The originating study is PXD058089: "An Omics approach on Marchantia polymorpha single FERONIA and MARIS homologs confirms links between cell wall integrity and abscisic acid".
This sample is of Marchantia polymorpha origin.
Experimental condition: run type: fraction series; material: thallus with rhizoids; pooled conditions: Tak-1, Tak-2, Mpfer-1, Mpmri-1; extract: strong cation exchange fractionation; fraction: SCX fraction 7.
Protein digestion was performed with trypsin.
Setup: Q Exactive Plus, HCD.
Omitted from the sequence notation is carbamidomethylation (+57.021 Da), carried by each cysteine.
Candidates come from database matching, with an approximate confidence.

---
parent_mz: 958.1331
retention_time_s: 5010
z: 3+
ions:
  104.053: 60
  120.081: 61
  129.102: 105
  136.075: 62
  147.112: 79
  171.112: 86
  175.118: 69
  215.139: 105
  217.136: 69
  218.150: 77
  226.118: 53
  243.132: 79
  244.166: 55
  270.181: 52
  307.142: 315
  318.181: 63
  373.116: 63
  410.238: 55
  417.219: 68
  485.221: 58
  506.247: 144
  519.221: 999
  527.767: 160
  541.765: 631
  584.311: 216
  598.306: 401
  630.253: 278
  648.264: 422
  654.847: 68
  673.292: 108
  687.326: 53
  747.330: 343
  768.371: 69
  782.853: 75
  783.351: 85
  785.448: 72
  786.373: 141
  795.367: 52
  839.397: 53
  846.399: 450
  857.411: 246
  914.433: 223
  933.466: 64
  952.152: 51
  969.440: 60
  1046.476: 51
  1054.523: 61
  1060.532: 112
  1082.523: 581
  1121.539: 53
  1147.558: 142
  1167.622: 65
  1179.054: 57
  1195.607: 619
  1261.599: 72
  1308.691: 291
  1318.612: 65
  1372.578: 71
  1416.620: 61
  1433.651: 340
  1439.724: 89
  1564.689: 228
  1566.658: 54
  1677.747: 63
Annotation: 147.112: y1, 307.142: y2, 519.221: y4, 648.264: y5, 747.330: y6, 846.399: y7, 1060.532: y9, 1147.558: y10, 1261.599: y11, 1433.651: y13, 1564.689: y14, 782.853: y14^2, 839.397: y15^2, 171.112: b2, 673.292: b6, 786.373: b7, 857.411: b8, 914.433: b9, 506.247: b10^2, 1082.523: b11, 541.765: b11^2, 1195.607: b12, 598.306: b12^2, 1308.691: b13, 654.847: b13^2, 1439.724: b14, 129.102: y1-18, 630.253: y5-18, 1416.620: y13-17, 768.371: b7-18, 1054.523: b21-18^2, 215.139: TI internal, 226.118: AGP internal, 373.116: PDC internal, 104.053: immonium M, 136.075: immonium Y, 783.351: y14^2+i
Call: LGYDHSIAGPAIIMN(deam)GNSTIVVEPDCK
Assignment confidence: 98%
Modified residues: deamidation on N15
Elemental formula: C124H198N32O42S2
Theoretical neutral mass: 2871.3783 Da
Error: -0.3 ppm
Intensity explained: 81%
Bonds covered: 19 of 26
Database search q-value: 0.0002
Protein's organism: Marchantia polymorpha
Measured neutral mass: 2871.377 Da